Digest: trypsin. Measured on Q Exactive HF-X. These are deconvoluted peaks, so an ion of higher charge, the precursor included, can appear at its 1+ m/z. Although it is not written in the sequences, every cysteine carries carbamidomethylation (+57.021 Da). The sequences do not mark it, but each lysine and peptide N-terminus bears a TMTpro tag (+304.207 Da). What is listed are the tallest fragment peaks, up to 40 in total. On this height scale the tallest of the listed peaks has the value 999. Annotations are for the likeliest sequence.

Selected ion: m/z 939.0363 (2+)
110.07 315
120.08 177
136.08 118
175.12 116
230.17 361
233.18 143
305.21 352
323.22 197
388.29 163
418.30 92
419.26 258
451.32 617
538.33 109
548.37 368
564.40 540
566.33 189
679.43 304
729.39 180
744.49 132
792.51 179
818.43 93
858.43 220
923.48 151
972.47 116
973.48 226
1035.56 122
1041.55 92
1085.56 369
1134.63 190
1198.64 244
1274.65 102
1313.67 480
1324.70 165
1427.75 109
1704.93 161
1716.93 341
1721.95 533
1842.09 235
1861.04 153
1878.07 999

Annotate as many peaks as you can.
y(1)	451.32
y(2)	564.40
b(8)	1313.67
b(6)	1085.56
whole tag	305.21
y(3)	679.43
b(1)	419.26
b(7)	1198.64
b(4)	858.43
b(2)	566.33
b(3)	729.39
y(4)	792.51
imm(F)	120.08
imm(Y)	136.08
b(5)	972.47
a(2)	538.33

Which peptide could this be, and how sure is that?
NFYENLIDLK
Posterior probability: 99%

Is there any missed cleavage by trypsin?
Missed sites: 0.

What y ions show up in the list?
y1, y2, y3 and y4.

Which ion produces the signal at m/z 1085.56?
m/z 1085.56 is identified as b(6), representing the first 6 residues (NFYENL), charge 1+.